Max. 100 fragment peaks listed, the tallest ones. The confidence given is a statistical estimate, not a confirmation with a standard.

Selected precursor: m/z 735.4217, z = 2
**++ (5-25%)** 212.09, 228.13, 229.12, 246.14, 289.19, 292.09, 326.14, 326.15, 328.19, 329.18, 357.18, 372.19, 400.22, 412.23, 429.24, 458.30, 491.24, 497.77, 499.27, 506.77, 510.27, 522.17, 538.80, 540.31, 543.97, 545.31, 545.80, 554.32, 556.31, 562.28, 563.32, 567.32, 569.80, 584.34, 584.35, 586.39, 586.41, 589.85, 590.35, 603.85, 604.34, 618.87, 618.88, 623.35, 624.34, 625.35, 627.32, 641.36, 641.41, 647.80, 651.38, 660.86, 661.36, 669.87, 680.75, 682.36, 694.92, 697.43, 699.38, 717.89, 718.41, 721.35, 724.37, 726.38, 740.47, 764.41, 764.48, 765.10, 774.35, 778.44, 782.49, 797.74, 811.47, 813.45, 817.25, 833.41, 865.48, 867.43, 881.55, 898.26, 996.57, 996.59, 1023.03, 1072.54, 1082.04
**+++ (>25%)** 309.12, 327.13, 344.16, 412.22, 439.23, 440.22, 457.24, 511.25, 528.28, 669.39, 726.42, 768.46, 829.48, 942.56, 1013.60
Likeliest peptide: QSQIALNEKLVNL 0.99
Calculated mass: 1468.8249 Da
Error: +2.7 ppm
Intensity explained: 57%
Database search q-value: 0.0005
Protein: Eukaryotic translation initiation factor 3 subunit F (Eif3f, Q9DCH4)
Species: Mus musculus
Precursor neutral mass: 1468.829 Da
Order not shown by the fragments: Q1-Q3, N7-E8
Fragment annotation: 228.13 -> y2-H2O, 229.12 -> y2-NH3, 246.14 -> y2, 326.14 -> b3-H2O, 327.13 -> b3-NH3, 328.19 -> y3-NH3, 329.18 -> SQI internal, 344.16 -> b3, 357.18 -> LNE internal, 372.19 -> NEK internal, 429.24 -> a4, 439.23 -> b4-H2O, 440.22 -> b4-NH3, 457.24 -> b4, 497.77 -> b9-H2O^2, 506.77 -> b9^2, 510.27 -> b5-H2O, 511.25 -> b5-NH3, 528.28 -> b5, 563.32 -> b10^2, 586.39 -> y5, 603.85 -> b11-H2O^2, 618.87 -> y11-H2O^2, 623.35 -> b6-H2O, 624.34 -> b6-NH3, 641.36 -> b6, 660.86 -> b12-H2O^2, 661.36 -> b12-NH3^2, 669.87 -> b12^2, 697.43 -> y6-H2O, 726.42 -> precursor-H2O^2, 811.47 -> y7-H2O, 829.48 -> y7, 867.43 -> b8-NH3, 942.56 -> y8, 996.57 -> y9-NH3, 1013.60 -> y9

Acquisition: This one is from Mus musculus. Protease digestion: not performed. MS instrument: timsTOF HT.